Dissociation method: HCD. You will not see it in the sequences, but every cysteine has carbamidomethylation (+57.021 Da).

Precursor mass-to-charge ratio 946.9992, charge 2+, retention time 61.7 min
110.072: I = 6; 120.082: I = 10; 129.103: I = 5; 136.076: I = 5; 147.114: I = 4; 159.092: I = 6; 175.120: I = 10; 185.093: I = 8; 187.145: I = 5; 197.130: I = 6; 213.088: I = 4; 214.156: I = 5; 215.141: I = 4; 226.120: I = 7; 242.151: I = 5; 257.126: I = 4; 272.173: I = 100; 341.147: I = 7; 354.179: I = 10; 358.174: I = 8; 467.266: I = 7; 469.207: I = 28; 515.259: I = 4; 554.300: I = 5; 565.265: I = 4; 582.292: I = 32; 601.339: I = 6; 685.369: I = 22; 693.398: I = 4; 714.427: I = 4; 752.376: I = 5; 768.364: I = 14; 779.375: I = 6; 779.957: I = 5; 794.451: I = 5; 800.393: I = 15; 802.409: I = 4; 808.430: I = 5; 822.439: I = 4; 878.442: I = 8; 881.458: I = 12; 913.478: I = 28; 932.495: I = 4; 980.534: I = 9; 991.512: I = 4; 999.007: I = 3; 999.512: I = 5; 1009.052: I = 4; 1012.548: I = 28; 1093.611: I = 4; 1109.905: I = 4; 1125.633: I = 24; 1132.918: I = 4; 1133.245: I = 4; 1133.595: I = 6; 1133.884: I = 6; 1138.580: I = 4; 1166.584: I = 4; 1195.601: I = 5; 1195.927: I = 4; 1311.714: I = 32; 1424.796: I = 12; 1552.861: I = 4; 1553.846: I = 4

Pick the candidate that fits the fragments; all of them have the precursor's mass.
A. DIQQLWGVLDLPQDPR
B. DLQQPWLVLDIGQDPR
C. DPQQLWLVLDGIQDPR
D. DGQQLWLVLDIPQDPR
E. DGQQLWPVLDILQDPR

DPQQLWLVLDGIQDPR, listed as C. A count of matched b and y ions gives 3 for A, 14 for B, 18 for C, 3 for D and 3 for E.

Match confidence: almost certain
Peaks accounted for: 159.092 -> W immonium | 175.120 -> y1 | 185.093 -> a2 | 213.088 -> b2 | 214.156 -> int QL-CO | 226.120 -> int PQ | 242.151 -> int QL | 257.126 -> int QQ | 272.173 -> y2 | 341.147 -> b3 | 354.179 -> int PQQ | 467.266 -> int PQQL | 469.207 -> b4 | 515.259 -> y4 | 554.300 -> a5 | 565.265 -> b5-NH3 | 582.292 -> b5 | 685.369 -> y6 | 800.393 -> y7 | 881.458 -> b7 | 913.478 -> y8 | 980.534 -> b8 | 1012.548 -> y9 | 1093.611 -> b9 | 1125.633 -> y10 | 1311.714 -> y11 | 1424.796 -> y12 | 1552.861 -> y13